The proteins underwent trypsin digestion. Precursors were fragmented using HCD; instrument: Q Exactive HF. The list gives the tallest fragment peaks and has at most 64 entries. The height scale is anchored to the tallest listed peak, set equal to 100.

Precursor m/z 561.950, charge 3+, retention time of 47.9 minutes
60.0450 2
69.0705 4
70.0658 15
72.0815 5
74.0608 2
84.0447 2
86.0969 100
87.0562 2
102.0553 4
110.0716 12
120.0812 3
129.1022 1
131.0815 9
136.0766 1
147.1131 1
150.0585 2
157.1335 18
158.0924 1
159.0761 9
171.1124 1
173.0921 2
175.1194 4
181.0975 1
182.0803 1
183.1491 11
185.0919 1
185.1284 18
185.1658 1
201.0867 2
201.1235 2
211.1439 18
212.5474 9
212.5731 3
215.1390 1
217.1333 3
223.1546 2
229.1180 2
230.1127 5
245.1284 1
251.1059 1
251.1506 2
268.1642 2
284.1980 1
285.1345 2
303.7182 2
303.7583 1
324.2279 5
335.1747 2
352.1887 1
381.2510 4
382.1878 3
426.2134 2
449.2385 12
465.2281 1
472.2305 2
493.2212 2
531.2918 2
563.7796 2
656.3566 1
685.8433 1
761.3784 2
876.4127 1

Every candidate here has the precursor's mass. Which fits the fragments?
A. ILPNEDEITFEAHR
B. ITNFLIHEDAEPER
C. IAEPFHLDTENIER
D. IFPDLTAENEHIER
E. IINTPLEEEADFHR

C; IAEPFHLDTENIER. The b and y ion matches total 2 for A, 2 for B, 7 for C, 1 for D and 1 for E.

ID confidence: almost certain, 99%
Peaks accounted for:
* 70.0658 = imm(P)
* 74.0608 = imm(T)
* 84.0447 = imm(E-H2O)
* 86.0969 = imm(L/I)
* 87.0562 = imm(N)
* 102.0553 = imm(E)
* 110.0716 = imm(H)
* 120.0812 = imm(F)
* 157.1335 = a2
* 158.0924 = y1-NH3
* 173.0921 = int(AE-CO)
* 175.1194 = y1
* 185.1284 = b2
* 201.0867 = int(AE)
* 201.1235 = int(LD-CO)
* 217.1333 = int(PF-CO)
* 223.1546 = int(HL-CO)
* 229.1180 = int(LD)
* 245.1284 = int(PF)
* 251.1506 = int(HL)
* 285.1345 = int(FH)
* 382.1878 = int(PFH)
* 531.2918 = y4
* 563.7796 = y9^2
* 685.8433 = y11^2
* 761.3784 = y6
* 876.4127 = y7